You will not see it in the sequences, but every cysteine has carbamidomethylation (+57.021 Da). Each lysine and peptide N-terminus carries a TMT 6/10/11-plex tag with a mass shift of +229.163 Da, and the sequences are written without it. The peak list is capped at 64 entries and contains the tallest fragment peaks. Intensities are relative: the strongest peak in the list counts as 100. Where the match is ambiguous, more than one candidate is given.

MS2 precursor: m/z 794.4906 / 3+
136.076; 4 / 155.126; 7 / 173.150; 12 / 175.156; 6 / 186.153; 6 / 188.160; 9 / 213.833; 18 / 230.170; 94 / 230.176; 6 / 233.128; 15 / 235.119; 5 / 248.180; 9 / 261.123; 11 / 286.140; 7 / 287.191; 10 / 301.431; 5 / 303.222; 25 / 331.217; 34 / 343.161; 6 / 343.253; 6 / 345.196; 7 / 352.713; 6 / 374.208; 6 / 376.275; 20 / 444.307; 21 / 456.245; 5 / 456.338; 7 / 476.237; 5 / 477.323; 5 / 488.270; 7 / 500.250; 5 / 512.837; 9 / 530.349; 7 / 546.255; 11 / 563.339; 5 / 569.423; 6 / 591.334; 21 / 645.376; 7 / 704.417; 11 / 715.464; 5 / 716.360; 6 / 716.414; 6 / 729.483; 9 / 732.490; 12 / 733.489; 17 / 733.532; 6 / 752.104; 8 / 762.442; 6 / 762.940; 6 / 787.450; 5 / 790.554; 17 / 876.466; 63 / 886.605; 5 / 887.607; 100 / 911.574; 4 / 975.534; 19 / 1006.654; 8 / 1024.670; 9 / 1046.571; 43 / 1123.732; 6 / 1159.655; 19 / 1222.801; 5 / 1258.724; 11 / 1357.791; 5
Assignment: TPYLGDVAIVVHPGKK
Confidence: near certain, 99%
Also possible: n/a
Error: +2.0 ppm
Cleavages seen: 13 of 15
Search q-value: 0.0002
Protein: Dihydropyrimidinase-related protein 5 (Dpysl5, Q9EQF6)
Protein's organism: Mus musculus
Observed mass: 2380.450 Da
Residues the ladder does not order: P2-Y3, G5-D6
Interpreted peaks:
136.076; 4 "Imm-Y" / 155.126; 7 "?" / 173.150; 12 "?" / 175.156; 6 "?" / 186.153; 6 "?" / 188.160; 9 "?" / 213.833; 18 "?" / 230.170; 94 "tag ion" / 230.176; 6 "?" / 233.128; 15 "internal PY-28" / 235.119; 5 "internal HP" / 248.180; 9 "?" / 261.123; 11 "internal PY" / 286.140; 7 "internal LGD" / 287.191; 10 "?" / 301.431; 5 "?" / 303.222; 25 "a1" / 331.217; 34 "b1" / 343.161; 6 "internal GDVA" / 343.253; 6 "?" / 345.196; 7 "?" / 352.713; 6 "?" / 374.208; 6 "internal PYL" / 376.275; 20 "y1" / 444.307; 21 "y4(2+)" / 456.245; 5 "?" / 456.338; 7 "?" / 476.237; 5 "?" / 477.323; 5 "?" / 488.270; 7 "?" / 500.250; 5 "?" / 512.837; 9 "y5(2+)" / 530.349; 7 "?" / 546.255; 11 "internal PYLGD" / 563.339; 5 "a3" / 569.423; 6 "?" / 591.334; 21 "b3" / 645.376; 7 "?" / 704.417; 11 "b4" / 715.464; 5 "?" / 716.360; 6 "?" / 716.414; 6 "?" / 729.483; 9 "?" / 732.490; 12 "?" / 733.489; 17 "?" / 733.532; 6 "y2" / 752.104; 8 "?" / 762.442; 6 "?" / 762.940; 6 "?" / 787.450; 5 "b13-18(2+)" / 790.554; 17 "y3" / 876.466; 63 "b6" / 886.605; 5 "?" / 887.607; 100 "y4" / 911.574; 4 "?" / 975.534; 19 "b7" / 1006.654; 8 "?" / 1024.670; 9 "y5" / 1046.571; 43 "b8" / 1123.732; 6 "y6" / 1159.655; 19 "b9" / 1222.801; 5 "y7" / 1258.724; 11 "b10" / 1357.791; 5 "b11"

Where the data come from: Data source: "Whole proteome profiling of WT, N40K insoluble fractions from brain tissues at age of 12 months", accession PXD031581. Organism(s): Mus musculus. Sample conditions: run type: fraction series; material: hippocampus; time: 12 months of age; extract: RIPA-insoluble fraction (8 M urea, 2% SDS); tmt mix: wild type and N40K transgenic; fraction: 28. Enzyme: trypsin. For these measurements the instrument was Q Exactive HF and fragmentation was done by HCD.